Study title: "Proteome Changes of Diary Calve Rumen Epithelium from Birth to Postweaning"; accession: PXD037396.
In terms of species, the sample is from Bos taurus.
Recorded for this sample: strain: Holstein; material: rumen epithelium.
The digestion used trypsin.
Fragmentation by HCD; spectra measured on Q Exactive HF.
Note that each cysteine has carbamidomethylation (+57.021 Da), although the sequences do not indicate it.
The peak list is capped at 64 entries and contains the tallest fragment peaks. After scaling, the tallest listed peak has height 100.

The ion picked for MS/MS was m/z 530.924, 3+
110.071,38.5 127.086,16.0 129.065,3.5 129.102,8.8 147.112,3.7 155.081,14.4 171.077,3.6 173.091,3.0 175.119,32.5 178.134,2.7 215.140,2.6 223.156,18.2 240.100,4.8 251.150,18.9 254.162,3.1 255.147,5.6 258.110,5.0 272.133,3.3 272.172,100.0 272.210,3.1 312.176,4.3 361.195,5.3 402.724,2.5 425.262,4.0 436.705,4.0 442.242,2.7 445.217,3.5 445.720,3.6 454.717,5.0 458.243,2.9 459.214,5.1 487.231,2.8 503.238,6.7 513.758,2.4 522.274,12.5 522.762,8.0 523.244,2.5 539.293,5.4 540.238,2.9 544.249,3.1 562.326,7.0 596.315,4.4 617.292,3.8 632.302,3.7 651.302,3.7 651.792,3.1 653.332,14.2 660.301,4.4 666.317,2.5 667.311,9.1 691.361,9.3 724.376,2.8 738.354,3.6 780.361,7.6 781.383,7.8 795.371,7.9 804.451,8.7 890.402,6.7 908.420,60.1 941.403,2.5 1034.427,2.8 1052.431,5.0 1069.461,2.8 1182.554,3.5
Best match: HLQTGENHTSVDPR (confidence 90%)
PTMs: none
Elemental formula: C65H103N23O24
Theoretical neutral mass: 1589.7546 Da
Explained intensity: 56%
Backbone bonds with an ion: 6 of 13
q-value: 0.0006
Protein match: Pre-mRNA-processing factor 6 (PRPF6, Q2KJJ0)
Position in protein: 190-203
Organism: Bos taurus
Order not shown by the fragments: H1-L2, Q3-E6, T9-D12
Ions assigned:
110.071 Imm-H
175.119 y1
223.156 a2
251.150 b2
254.162 y2-H2O
255.147 y2-NH3
272.172 y2
361.195 b3-H2O
454.717 y8-NH3++
459.214 b8++
544.249 b10-H2O++
651.302 b12-H2O++
651.792 b12-NH3++
660.301 b12++
666.317 b6
780.361 b7
908.420 y8-NH3